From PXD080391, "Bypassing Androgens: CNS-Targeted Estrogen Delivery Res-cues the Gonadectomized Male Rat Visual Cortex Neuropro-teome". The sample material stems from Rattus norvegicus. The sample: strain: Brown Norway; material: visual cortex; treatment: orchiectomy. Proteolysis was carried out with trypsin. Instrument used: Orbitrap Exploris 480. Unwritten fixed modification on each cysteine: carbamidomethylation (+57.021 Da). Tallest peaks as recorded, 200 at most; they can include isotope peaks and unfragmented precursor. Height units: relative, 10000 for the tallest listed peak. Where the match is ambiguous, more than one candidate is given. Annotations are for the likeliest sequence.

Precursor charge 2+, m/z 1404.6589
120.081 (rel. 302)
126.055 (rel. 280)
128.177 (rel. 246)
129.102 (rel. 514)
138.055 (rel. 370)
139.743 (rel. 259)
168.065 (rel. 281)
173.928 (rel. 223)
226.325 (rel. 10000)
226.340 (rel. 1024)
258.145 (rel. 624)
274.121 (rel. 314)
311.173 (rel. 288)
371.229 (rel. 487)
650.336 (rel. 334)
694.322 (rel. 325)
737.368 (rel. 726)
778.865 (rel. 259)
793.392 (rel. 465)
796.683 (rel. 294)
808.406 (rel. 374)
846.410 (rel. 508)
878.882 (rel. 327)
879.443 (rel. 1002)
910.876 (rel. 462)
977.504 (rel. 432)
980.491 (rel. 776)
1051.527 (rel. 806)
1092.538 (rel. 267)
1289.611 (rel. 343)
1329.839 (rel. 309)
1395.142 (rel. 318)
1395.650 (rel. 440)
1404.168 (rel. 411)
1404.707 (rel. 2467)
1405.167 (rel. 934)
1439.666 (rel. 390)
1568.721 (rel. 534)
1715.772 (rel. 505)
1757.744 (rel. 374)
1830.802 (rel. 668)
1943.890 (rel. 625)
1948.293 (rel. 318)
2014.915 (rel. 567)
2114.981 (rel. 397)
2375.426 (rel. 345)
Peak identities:
- immonium F, 120.081
- y1-H2O, 129.102
- b2, 258.145
- internal LC, 274.121
- b3, 371.229
- y6, 650.336
- b5, 694.322
- y7, 737.368
- b6, 793.392
- y8, 808.406
- b7-H2O, 846.410
- y9, 879.443
- b8, 977.504
- y10, 980.491
- y11, 1051.527
- b9, 1092.538
- precursor-H2O(2+), 1395.142
- precursor-H2O(2+) M+1, 1395.650
- precursor(2+), 1404.168
- y14, 1439.666
- y15, 1568.721
- y16, 1715.772
- y17, 1830.802
- y18, 1943.890
- y19, 2014.915
Best hit: EKLCYVALDFEQEMATAASSSSLEK isolated at M+1 (highly likely)
Modified residues: only the fixed ones
Share of listed intensity explained: 39%
Cleavages seen: 15 of 24